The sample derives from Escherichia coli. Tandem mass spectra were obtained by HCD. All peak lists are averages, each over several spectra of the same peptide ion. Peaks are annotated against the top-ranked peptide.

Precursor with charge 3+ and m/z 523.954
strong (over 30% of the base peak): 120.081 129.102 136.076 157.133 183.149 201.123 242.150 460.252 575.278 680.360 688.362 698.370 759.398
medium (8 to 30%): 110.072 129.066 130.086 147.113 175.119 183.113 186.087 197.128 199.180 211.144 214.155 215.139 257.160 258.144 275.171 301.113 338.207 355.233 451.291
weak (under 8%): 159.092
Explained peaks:
- y1-18, 129.10
- y1-17, 130.09
- y1, 147.11
- internal GQ, 186.09
- a2, 214.16
- b2, 242.15
- y2-18, 257.16
- y2-17, 258.14
- y2, 275.17
- internal DGQ, 301.11
- b3-17, 338.21
- b3, 355.23
- b4-17, 451.29
- y4, 460.25
- y5, 575.28
- b6-18, 680.36
- y6, 688.36
- b6, 698.37
- y7, 759.40
Rank 1: QILLDDIALDGQQK, almost certain, 99%
Modified residues: none
Molecular formula: C68H116N18O24
Calculated mass: 1568.8410 Da
Bonds covered: 9 of 13
Protein match: Sulfur carrier protein ThiS adenylyltransferase (thiF, P30138)
Residues: 12-25
Order not shown by the fragments: Q1-I2, L4-D6, G11-Q12